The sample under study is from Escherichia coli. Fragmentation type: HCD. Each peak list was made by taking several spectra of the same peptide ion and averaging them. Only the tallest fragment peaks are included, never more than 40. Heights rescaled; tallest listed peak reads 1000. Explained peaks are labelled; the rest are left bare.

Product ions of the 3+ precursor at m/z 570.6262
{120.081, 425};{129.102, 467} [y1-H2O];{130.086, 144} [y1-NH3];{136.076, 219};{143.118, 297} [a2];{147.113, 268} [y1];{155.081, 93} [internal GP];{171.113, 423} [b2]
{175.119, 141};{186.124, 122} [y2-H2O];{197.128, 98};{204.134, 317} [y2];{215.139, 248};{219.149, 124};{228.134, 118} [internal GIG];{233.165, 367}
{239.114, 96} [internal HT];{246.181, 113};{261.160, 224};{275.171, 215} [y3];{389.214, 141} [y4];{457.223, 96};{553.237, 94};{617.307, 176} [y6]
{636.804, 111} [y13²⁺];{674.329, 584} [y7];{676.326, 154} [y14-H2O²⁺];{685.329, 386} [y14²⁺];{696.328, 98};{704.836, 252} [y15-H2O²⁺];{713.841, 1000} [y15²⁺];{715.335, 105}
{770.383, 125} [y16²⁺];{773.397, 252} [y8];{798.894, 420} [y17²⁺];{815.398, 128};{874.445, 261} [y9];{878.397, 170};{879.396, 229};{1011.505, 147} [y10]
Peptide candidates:
* IGIGPSSSHTVGPMNAGK, 0.99
Formula: C72H120N22O24S; Monoisotopic mass: 1708.8567 Da; Explained intensity: 70%; Bond coverage: 14 of 17; Protein: L-serine dehydratase TdcG (tdcG, P42630); Residues: 10-27; Species: Escherichia coli; Stretches of unproven order: P13-M14